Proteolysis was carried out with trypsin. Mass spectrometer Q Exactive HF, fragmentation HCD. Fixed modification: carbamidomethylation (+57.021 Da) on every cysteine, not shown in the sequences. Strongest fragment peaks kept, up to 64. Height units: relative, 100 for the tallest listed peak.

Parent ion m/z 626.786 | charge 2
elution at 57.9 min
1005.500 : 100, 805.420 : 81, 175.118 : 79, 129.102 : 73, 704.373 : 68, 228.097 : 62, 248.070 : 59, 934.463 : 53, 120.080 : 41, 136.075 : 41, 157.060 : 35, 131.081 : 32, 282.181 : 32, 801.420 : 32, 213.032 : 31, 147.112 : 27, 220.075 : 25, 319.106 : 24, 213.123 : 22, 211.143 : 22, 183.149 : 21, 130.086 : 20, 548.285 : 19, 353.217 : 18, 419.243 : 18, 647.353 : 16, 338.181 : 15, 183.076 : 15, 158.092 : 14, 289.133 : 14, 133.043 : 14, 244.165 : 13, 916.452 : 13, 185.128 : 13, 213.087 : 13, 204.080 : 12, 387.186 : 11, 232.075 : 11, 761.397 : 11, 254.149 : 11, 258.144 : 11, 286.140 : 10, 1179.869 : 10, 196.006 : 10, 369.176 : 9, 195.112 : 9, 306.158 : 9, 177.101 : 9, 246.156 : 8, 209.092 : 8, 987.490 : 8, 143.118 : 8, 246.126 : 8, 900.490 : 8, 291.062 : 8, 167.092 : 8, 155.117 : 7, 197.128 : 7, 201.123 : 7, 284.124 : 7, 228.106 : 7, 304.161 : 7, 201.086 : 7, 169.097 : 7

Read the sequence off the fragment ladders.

Precursor record: m/z 626.786 | charge 2+ | neutral mass 1251.557 Da.

y-ion ladder, read starting at the C-terminus, from H2O plus a proton (19.018):
y1 175.118: +156.100 = R
y2 306.158: +131.040 = M
y3 419.243: +113.085 = L/I
y4 548.285: +129.042 = E
y5 647.353: +99.068 = V
y6 704.373: +57.020 = G
y7 805.420: +101.047 = T
y8 934.463: +129.043 = E
y9 1005.500: +71.037 = A
The last y ion falls 247.06 short of MH+, which corresponds to perhaps C(+57.02) + S (order unknown)

The b ladder begins at 1.007 (a proton) and is read from the N-terminus:
b2 248.070: +247.063 = perhaps C(+57.02) + S (order unknown)
b3 319.106: +71.036 = A

So far the sequence reads <gap 247.063>AETGVELMR, with masses in place of the unread parts. Mass does not tell L from I, so L stands for either.

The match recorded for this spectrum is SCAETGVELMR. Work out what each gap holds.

SC(+57.02) accounts for the 247.063 gap (calc. 247.063).
Peptide mass: 1251.559 Da (calculated).

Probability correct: 99%
Matched peaks:
133.043,immonium C(cam)
158.092,y(1)-NH3
175.118,y(1)
183.076,int. AE-H2O
201.086,int. AE
204.080,int. CA-CO
220.075,a(2)
232.075,int. CA
248.070,b(2)
258.144,int. TGV
286.140,int. GVE
289.133,y(2)-NH3
306.158,y(2)
319.106,b(3)
387.186,int. ETGV
419.243,y(3)
548.285,y(4)
647.353,y(5)
704.373,y(6)
805.420,y(7)
916.452,y(8)-H2O
934.463,y(8)
987.490,y(9)-H2O
1005.500,y(9)